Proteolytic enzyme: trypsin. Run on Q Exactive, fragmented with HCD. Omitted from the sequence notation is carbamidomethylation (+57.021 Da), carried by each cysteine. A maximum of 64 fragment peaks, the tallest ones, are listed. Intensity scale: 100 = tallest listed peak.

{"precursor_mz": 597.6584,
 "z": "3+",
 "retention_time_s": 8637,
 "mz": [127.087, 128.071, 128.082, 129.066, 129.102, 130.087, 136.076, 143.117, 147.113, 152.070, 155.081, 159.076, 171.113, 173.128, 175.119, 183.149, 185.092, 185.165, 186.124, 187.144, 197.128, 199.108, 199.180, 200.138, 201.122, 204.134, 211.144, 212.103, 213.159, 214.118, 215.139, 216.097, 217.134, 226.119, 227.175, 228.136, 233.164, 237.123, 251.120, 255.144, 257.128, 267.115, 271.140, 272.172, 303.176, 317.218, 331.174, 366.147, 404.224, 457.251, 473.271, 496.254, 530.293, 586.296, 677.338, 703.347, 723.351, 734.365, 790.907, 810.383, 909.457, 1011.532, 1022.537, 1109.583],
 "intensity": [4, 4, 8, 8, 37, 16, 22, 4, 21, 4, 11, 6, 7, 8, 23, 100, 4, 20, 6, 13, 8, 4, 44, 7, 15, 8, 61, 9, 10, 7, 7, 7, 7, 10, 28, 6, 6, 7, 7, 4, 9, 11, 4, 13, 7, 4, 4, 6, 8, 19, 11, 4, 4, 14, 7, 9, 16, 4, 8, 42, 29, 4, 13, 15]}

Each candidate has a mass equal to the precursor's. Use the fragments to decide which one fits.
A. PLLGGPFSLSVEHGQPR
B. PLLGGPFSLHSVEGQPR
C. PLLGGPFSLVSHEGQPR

Best fit: C
b and y ion matches: 11 for A, 11 for B and 13 for C.

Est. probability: 99%
Peak annotations: 183.149 a2+; 211.144 b2+; 199.180 internal LL-CO; 810.383 y7+; 909.457 y8+; 227.175 internal LL; 175.119 y1+; 185.165 internal LV-CO; 457.251 y4+; 723.351 y6+; 201.122 internal SL; 1109.583 y10+; 586.296 y5+; 272.172 y2+; 1022.537 y9+; 155.081 internal GP; 213.159 internal LV; 226.119 internal QP; 212.103 internal GGP; 790.907 y15++; 173.128 internal SL-CO; 677.338 y12++; 171.113 internal LG; 228.136 internal LGG; 734.365 y14++; 255.144 y2-NH3+; 143.117 internal LG-CO; 127.087 internal GP-CO